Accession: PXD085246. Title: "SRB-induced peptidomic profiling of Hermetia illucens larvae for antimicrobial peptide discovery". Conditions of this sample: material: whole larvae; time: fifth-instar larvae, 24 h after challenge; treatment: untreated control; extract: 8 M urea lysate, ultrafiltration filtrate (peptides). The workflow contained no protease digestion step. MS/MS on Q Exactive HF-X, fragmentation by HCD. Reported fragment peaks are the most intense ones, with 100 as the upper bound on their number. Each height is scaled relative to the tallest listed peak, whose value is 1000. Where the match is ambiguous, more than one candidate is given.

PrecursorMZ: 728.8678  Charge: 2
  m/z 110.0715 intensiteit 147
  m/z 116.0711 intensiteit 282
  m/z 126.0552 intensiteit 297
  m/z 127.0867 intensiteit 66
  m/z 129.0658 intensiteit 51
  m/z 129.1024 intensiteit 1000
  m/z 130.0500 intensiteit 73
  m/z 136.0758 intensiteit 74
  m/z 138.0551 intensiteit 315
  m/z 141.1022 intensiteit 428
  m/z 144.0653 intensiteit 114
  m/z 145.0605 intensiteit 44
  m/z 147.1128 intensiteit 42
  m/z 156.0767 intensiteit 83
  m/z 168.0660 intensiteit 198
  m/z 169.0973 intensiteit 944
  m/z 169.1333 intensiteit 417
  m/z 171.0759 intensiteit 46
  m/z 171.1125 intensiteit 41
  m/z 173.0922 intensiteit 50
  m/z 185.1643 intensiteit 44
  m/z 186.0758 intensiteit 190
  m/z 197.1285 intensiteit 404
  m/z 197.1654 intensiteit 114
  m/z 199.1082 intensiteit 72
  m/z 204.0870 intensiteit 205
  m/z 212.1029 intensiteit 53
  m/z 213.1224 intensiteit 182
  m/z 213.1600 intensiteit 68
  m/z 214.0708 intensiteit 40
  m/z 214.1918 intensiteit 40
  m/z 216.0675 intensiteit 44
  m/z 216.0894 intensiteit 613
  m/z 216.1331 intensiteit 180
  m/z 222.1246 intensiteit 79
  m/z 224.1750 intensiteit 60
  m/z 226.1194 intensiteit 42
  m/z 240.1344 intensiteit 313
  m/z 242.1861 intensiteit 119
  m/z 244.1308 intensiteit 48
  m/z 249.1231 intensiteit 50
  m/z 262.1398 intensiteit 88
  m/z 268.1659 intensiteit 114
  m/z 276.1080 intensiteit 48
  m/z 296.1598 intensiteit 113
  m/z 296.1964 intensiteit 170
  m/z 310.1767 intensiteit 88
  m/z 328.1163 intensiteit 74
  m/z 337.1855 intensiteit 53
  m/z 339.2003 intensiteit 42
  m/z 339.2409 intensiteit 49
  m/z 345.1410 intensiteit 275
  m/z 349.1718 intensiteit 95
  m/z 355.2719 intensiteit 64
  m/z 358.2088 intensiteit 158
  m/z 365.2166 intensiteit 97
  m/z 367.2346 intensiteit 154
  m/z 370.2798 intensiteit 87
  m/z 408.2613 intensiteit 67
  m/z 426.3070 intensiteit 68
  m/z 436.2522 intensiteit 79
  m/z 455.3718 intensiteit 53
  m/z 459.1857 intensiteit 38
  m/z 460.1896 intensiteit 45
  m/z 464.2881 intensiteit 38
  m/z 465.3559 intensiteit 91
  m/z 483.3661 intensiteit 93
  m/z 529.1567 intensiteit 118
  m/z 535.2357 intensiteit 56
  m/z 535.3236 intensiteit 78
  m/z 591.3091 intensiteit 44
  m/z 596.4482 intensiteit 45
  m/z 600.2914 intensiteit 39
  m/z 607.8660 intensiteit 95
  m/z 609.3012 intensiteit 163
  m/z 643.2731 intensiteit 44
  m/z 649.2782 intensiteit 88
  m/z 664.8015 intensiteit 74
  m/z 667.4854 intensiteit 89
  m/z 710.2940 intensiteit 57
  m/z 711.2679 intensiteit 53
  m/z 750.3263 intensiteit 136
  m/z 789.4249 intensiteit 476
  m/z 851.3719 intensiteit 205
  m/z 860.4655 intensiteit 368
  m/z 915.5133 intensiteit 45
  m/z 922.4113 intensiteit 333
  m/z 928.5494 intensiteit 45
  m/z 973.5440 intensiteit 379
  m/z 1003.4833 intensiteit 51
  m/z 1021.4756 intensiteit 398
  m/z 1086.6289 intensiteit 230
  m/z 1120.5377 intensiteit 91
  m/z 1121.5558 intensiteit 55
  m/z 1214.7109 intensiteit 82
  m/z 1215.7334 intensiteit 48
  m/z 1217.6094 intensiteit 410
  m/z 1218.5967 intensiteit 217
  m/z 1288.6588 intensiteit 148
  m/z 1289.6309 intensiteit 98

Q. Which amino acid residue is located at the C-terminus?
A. D, aspartate.

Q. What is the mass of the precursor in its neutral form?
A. The expression (m/z − 1.00728) × 2 evaluates to 1455.721 Da.

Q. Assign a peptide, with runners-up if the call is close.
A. APAPVVATTNGESKD
Assignment confidence: 99%

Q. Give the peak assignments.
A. 141.1022 (a2+); 169.0973 (b2+); 222.1246 (b3-H2O+); 240.1344 (b3+); 244.1308 (y2-H2O+); 262.1398 (y2+); 268.1659 (APV internal); 296.1964 (PVV internal); 337.1855 (b4+); 349.1718 (y3+); 365.2166 (PAPV internal); 367.2346 (APVV internal); 408.2613 (a5+); 436.2522 (b5+); 464.2881 (PAPVV internal); 535.2357 (y5+); 535.3236 (b6+); 609.3012 (y12++); 649.2782 (y6+); 750.3263 (y7+); 851.3719 (y8+); 922.4113 (y9+); 1021.4756 (y10+); 1120.5377 (y11+); 1217.6094 (y12+)

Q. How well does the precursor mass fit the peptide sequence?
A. Computed m/z 728.8675, giving +0.3 ppm error.